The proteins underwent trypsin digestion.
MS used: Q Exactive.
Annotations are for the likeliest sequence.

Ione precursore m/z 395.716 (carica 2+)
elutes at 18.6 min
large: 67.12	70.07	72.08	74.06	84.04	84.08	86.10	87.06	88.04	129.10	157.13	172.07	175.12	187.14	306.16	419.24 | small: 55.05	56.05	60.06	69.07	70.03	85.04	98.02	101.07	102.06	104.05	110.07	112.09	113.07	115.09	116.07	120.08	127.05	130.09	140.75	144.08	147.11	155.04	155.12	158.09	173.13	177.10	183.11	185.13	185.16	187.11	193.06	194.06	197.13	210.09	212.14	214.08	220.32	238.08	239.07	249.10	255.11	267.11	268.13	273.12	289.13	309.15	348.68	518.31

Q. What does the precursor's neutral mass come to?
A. That works out to 789.417 Da: (m/z − 1.00728) × 2.

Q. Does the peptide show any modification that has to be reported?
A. No, there is none to report.

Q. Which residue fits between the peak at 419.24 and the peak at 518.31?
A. The gap comes to 99.07. The residue that fits is valine (V), residue mass 99.07.

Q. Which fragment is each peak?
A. {"72.08": "imm(V)", "74.06": "imm(T)", "86.10": "imm(L/I)", "87.06": "a1", "104.05": "imm(M)", "112.09": "imm(R-NH3)", "144.08": "a2", "155.04": "b2-NH3", "158.09": "y1-NH3", "172.07": "b2", "175.12": "y1", "255.11": "b3-H2O", "273.12": "b3", "289.13": "y2-NH3", "306.16": "y2", "419.24": "y3", "518.31": "y4"}

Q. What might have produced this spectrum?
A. NGTVIMR
Match confidence: 98%

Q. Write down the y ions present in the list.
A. y1, y2, y3 and y4.

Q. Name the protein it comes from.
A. Lipoprotein (BG04_1987, A0A0B6ABJ7), residues 133 to 139.

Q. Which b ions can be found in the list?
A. b2 and b3.

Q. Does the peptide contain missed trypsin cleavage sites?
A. None were missed.